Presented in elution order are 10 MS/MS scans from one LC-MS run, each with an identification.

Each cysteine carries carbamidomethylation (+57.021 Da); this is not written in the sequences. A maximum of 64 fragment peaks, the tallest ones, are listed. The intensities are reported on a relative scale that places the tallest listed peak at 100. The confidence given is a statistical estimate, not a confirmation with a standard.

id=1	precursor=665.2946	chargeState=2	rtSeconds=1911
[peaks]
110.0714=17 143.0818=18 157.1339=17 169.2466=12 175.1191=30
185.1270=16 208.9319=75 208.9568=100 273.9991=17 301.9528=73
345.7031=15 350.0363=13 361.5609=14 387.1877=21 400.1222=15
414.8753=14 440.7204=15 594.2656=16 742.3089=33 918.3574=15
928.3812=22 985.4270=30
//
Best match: AATTGWGHEEDR
Confidence in the match: good
Marked peaks:
y1: 175.1191
y6: 742.3089
y7: 928.3812
y8: 985.4270
y10 2+: 594.2656
b2: 143.0818
imm(H): 110.0714

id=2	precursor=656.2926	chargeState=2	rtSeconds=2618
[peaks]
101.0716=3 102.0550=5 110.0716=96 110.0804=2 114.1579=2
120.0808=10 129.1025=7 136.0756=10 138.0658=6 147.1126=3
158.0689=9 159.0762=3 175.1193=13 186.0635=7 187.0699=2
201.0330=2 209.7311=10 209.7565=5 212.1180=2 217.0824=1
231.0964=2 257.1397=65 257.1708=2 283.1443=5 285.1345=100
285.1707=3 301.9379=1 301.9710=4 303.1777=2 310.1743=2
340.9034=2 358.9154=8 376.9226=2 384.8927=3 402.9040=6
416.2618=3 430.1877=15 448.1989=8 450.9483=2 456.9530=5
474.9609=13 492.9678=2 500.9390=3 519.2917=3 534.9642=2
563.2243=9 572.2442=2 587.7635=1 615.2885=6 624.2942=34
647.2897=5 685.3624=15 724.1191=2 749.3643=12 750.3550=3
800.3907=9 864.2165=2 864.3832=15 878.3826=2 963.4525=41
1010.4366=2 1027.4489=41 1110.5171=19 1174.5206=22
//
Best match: HFYDGM(ox)EIQR
Confidence in the match: firm
Marked peaks:
y1: 175.1193
y2: 303.1777
y3: 416.2618
y6: 749.3643
y7: 864.3832
y8: 1027.4489
y9: 1174.5206
y9 2+: 587.7635
b2: 285.1345
b3: 448.1989
b4: 563.2243
y6-CH4SO: 685.3624
y7-CH4SO: 800.3907
y8-CH4SO: 963.4525
y9-CH4SO: 1110.5171
b3-H2O: 430.1877
a2: 257.1397
precursor-CH4SO 2+: 624.2942
precursor-H2O 2+: 647.2897
imm(Q): 101.0716
imm(E): 102.0550
imm(H): 110.0716
imm(F): 120.0808
imm(Y): 136.0756

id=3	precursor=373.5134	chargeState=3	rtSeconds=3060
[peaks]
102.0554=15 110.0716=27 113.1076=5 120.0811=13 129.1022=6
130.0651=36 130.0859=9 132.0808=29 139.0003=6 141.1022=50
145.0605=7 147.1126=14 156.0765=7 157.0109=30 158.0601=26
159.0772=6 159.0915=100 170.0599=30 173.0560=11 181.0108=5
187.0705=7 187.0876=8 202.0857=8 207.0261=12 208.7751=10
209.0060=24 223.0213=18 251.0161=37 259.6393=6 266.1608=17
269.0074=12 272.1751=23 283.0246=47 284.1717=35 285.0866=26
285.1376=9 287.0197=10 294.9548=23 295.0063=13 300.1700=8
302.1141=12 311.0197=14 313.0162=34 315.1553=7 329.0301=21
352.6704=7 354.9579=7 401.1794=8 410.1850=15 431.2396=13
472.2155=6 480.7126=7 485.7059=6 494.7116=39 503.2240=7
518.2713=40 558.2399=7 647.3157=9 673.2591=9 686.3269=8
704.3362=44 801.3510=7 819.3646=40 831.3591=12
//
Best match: IWDGESFHK
Confidence in the match: firm
Marked peaks:
y1: 147.1126
y2: 284.1717
y3: 431.2396
y4: 518.2713
y4 2+: 259.6393
y5: 647.3157
y6: 704.3362
y6 2+: 352.6704
y7: 819.3646
y7 2+: 410.1850
y8 2+: 503.2240
b2: 300.1700
b4: 472.2155
y1-H2O: 129.1022
y1-NH3: 130.0859
y2-H2O: 266.1608
y5-H2O 2+: 315.1553
y6-H2O: 686.3269
y7-H2O: 801.3510
y7-H2O 2+: 401.1794
y8-NH3 2+: 494.7116
a2: 272.1751
internal-DG-CO: 145.0605
internal-GE-CO: 159.0772
internal-DG: 173.0560
internal-GE: 187.0705
internal-WD: 302.1141
imm(E): 102.0554
imm(H): 110.0716
imm(F): 120.0811
imm(W): 159.0915

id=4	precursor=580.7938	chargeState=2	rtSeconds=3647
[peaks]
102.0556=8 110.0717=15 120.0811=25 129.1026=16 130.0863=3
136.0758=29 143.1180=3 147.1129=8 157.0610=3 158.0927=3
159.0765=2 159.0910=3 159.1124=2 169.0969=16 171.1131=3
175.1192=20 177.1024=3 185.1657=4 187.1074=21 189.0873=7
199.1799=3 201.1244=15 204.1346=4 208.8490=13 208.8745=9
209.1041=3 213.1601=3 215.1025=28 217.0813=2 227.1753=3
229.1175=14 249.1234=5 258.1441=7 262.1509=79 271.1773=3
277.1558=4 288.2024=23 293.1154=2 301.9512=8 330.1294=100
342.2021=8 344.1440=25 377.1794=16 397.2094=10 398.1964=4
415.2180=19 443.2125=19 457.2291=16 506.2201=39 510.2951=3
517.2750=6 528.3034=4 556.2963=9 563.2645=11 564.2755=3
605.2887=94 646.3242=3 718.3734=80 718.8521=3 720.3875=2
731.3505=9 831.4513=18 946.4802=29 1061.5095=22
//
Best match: VDDLLVEDSR
Confidence in the match: firm
Marked peaks:
y1: 175.1192
y2: 262.1509
y3: 377.1794
y4: 506.2201
y5: 605.2887
y6: 718.3734
y7: 831.4513
y8: 946.4802
y9: 1061.5095
b2: 215.1025
b3: 330.1294
b4: 443.2125
b5: 556.2963
y1-NH3: 158.0927
a2: 187.1074
a4: 415.2180
a5: 528.3034
internal-LV-CO: 185.1657
internal-LL-CO: 199.1799
internal-DL-CO: 201.1244
internal-LV: 213.1601
internal-LL: 227.1753
internal-DL: 229.1175
internal-DLL: 342.2021
internal-DDL: 344.1440
internal-DDLL: 457.2291
imm(E): 102.0556

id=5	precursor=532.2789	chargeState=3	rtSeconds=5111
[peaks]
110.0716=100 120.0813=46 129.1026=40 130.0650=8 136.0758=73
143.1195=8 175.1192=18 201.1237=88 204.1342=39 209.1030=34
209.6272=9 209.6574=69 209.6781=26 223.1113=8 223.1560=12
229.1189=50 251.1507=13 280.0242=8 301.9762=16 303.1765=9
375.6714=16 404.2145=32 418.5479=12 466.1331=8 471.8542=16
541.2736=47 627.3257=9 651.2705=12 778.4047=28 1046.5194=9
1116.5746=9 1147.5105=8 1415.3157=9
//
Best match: DLLHAVEYLHAEGK
Confidence in the match: firm
Marked peaks:
y2: 204.1342
y4: 404.2145
y5: 541.2736
y10: 1116.5746
y11 2+: 627.3257
y11 3+: 418.5479
b2: 229.1189
b7: 778.4047
y1-H2O: 129.1026
a2: 201.1237
internal-HA: 209.1030
internal-LH-CO: 223.1560
internal-LH: 251.1507
imm(H): 110.0716
imm(Y): 136.0758

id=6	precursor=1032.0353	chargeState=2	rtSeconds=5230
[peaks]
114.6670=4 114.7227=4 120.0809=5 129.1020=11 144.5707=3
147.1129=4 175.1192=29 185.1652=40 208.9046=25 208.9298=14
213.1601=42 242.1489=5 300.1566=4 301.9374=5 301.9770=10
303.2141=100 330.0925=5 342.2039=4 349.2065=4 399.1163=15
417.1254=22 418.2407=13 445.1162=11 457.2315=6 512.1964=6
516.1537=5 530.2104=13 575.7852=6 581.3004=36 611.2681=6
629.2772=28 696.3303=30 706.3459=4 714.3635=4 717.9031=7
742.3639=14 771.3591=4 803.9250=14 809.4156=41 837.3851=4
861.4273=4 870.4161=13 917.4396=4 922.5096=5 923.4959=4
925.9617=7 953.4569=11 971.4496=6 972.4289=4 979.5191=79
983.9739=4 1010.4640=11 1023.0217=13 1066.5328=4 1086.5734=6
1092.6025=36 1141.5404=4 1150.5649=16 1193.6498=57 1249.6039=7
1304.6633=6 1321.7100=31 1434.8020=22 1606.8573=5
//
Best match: VLEDGDLQTLGIIDYDKR
Confidence in the match: firm
Marked peaks:
y1: 175.1192
y2: 303.2141
y3: 418.2407
y4: 581.3004
y5: 696.3303
y6: 809.4156
y7: 922.5096
y8: 979.5191
y9: 1092.6025
y10: 1193.6498
y11: 1321.7100
y12: 1434.8020
y12 2+: 717.9031
y14: 1606.8573
y14 2+: 803.9250
y15 2+: 861.4273
y16 2+: 925.9617
b2: 213.1601
b3: 342.2039
b4: 457.2315
b6: 629.2772
b7: 742.3639
b8: 870.4161
y16-NH3 2+: 917.4396
b6-H2O: 611.2681
b9-H2O: 953.4569
b10-H2O: 1066.5328
a2: 185.1652
a7: 714.3635
precursor-H2O 2+: 1023.0217
internal-LQ: 242.1489
internal-EDGD: 417.1254

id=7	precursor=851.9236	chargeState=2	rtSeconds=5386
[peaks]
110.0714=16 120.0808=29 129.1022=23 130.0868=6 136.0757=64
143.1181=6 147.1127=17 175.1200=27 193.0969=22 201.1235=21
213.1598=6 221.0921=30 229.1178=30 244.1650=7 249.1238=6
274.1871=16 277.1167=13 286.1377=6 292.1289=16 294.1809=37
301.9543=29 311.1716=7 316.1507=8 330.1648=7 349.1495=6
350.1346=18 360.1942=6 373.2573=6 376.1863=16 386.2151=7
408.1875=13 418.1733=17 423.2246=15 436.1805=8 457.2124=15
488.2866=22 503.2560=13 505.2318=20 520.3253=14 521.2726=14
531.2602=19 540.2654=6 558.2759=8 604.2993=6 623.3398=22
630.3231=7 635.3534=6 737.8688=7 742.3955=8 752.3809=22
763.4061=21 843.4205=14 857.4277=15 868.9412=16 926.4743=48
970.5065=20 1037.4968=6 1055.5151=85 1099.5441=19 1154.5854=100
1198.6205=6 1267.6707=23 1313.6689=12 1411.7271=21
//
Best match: GYAGSIVEYQDFVVR
Confidence in the match: firm
Marked peaks:
y1: 175.1200
y2: 274.1871
y3: 373.2573
y4: 520.3253
y5: 635.3534
y6: 763.4061
y7: 926.4743
y8: 1055.5151
y9: 1154.5854
y10: 1267.6707
y12: 1411.7271
b2: 221.0921
b3: 292.1289
b4: 349.1495
b5: 436.1805
y8-H2O: 1037.4968
b5-H2O: 418.1733
b6-H2O: 531.2602
b7-H2O: 630.3231
a2: 193.0969
a5: 408.1875
precursor-NH3 2+: 843.4205
internal-SI: 201.1235
internal-IV: 213.1598
internal-VE: 229.1178
imm(F): 120.0808
imm(Y): 136.0757

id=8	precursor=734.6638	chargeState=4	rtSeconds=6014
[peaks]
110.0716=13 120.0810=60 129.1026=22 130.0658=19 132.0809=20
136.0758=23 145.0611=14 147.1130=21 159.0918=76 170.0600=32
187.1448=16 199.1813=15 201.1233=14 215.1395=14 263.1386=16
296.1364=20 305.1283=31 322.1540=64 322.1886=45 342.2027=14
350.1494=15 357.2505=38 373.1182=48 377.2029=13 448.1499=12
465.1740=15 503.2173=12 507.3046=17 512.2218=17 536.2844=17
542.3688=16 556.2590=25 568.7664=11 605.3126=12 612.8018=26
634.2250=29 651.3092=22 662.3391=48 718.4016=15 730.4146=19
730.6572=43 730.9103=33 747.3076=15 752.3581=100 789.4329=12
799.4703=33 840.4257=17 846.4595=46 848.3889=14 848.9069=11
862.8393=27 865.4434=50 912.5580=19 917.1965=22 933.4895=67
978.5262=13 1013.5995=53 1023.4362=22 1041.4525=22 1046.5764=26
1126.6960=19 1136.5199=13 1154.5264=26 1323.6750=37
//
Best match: WYDLLIAHKEELGQLITLEQGKPLK
Confidence in the match: good
Marked peaks:
y1: 147.1130
y3: 357.2505
y5: 542.3688
y7: 799.4703
y8: 912.5580
y9: 1013.5995
y9 2+: 507.3046
y10: 1126.6960
y23 3+: 862.8393
y24 3+: 917.1965
b2: 350.1494
b3: 465.1740
y1-H2O: 129.1026
b14-NH3 2+: 840.4257
a2: 322.1540
precursor-NH3 4+: 730.4146
internal-IAH: 322.1886
internal-DLL: 342.2027
imm(H): 110.0716
imm(Y): 136.0758
imm(W): 159.0918

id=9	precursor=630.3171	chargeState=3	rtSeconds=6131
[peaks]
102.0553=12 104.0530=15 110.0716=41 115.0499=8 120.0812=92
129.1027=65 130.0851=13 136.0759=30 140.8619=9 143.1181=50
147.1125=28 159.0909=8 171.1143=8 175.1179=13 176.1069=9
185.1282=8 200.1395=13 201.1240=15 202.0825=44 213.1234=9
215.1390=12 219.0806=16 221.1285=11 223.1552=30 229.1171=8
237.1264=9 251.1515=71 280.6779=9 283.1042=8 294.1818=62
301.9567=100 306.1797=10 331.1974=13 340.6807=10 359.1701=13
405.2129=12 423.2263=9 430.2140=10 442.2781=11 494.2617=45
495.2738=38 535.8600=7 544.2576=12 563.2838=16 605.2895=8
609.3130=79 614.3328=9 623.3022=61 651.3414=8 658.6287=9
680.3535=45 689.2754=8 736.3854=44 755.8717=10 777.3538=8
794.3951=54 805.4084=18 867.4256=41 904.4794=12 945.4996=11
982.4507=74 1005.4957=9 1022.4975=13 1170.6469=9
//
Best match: HLPFNANIDMLEAEFK
Confidence in the match: firm
Marked peaks:
y1: 147.1125
y2: 294.1818
y3: 423.2263
y4: 494.2617
y5: 623.3022
y6: 736.3854
y7: 867.4256
y8: 982.4507
y10 2+: 605.2895
b2: 251.1515
b4: 495.2738
b5: 609.3130
b6: 680.3535
b6 2+: 340.6807
b7: 794.3951
b9: 1022.4975
y1-H2O: 129.1027
y1-NH3: 130.0851
y3-H2O: 405.2129
b7-NH3: 777.3538
b9-NH3: 1005.4957
a2: 223.1552
internal-ID-CO: 201.1240
internal-ID: 229.1171
internal-PFN: 359.1701
imm(E): 102.0553
imm(M): 104.0530
imm(H): 110.0716
imm(F): 120.0812

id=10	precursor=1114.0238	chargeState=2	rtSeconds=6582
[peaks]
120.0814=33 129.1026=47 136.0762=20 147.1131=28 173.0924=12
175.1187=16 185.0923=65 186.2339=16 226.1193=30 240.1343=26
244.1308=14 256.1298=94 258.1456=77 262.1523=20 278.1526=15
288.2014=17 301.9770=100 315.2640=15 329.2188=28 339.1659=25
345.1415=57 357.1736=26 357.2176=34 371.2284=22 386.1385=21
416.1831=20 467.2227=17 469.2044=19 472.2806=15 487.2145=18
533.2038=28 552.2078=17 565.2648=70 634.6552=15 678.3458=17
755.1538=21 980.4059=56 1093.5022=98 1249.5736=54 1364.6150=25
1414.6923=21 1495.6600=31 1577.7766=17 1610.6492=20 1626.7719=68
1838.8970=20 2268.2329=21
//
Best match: VSAVLFDMDGVLCNSEDLSR
Confidence in the match: firm
Marked peaks:
y1: 175.1187
y2: 262.1523
y8: 980.4059
y9: 1093.5022
y11: 1249.5736
y12: 1364.6150
y13: 1495.6600
y14: 1610.6492
b3: 258.1456
b4: 357.2176
b3-H2O: 240.1343
a4: 329.2188
internal-SAVL: 371.2284
imm(F): 120.0814

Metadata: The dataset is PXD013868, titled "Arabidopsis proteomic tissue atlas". Species sampled: Arabidopsis thaliana. The sample: strain: Columbia-0; genotype: wild type. Protease: trypsin. MS/MS on Q Exactive HF, fragmentation by HCD.